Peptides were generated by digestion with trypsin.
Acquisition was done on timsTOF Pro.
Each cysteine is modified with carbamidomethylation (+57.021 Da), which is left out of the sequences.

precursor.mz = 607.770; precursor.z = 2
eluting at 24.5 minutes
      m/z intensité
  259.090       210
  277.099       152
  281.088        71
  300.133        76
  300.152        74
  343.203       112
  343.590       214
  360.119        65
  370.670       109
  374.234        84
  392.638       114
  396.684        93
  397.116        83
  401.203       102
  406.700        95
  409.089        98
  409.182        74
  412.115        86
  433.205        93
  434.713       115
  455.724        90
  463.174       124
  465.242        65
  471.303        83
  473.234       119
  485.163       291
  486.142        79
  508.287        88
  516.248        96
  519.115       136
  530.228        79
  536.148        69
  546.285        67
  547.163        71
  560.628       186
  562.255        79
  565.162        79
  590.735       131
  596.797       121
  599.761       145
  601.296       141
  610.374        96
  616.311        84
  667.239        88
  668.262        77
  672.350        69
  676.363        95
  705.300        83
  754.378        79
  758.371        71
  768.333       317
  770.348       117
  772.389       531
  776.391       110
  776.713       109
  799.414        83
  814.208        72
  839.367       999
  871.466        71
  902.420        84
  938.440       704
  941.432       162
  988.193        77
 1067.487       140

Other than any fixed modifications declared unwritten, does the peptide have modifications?
None.

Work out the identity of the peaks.
277.10 -> y2 +EE; 465.24 -> b4; 768.33 -> b7 +DGM; 839.37 -> b8 +A; 938.44 -> b9 +V; 1067.49 -> b10 +E; 259.09 -> y2-18; 562.26 -> b5-18; 300.15 -> internal AVE; 409.18 -> internal HVDG

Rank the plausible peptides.
IDHVDGMAVEE
ID confidence: 0.99

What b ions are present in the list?
b4, b7, b8, b9 and b10.

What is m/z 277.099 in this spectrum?
mz=277.099; ion=y2; description=the last 2 residues (EE), charge 1+